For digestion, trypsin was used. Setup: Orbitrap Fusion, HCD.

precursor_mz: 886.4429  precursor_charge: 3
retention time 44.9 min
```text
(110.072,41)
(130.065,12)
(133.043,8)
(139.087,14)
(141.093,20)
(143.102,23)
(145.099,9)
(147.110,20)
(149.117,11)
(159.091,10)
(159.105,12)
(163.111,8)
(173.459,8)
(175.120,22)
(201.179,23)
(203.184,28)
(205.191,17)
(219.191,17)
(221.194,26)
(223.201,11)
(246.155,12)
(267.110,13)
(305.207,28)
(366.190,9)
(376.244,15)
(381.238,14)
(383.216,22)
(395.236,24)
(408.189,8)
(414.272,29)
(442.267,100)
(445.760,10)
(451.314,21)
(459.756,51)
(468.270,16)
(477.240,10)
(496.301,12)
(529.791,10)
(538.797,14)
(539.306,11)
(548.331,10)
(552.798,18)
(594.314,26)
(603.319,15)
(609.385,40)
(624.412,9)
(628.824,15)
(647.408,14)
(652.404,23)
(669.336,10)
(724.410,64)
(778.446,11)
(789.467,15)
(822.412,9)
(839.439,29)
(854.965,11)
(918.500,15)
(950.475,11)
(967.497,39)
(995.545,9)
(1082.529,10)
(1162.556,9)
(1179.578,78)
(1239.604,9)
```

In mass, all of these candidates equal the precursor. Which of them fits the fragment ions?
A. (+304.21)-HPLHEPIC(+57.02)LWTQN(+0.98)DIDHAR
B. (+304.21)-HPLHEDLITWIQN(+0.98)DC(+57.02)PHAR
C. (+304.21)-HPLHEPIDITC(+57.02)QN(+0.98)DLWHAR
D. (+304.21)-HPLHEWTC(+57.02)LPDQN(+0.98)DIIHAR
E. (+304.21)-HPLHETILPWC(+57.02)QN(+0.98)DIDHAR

Pick D, (+304.21)-HPLHEWTC(+57.02)LPDQN(+0.98)DIIHAR. A count of matched b and y ions gives 9 for A, 9 for B, 9 for C, 18 for D and 9 for E.

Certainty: firm
Identified fragments: 442.267: b(1) | 1179.578: y(10) | 724.410: y(6) | 459.756: b(5)++ | 110.072: H immonium | 609.385: y(5) | 967.497: y(8) | 414.272: a(1) | 839.439: y(7) | 594.314: b(7)-H2O++ | 395.236: b(4)++ | 652.404: b(3) | 175.120: y(1) | 383.216: y(3) | 552.798: b(6)++ | 603.319: b(7)++ | 789.467: b(4) | 918.500: b(5) | 267.110: HE internal | 246.155: y(2) | 496.301: y(4) | 950.475: y(8)-NH3 | 1082.529: y(9) | 159.091: W immonium | 366.190: y(3)-NH3 | 822.412: y(7)-NH3 | 624.412: a(3) | 1162.556: y(10)-NH3 | 133.043: C(cam) immonium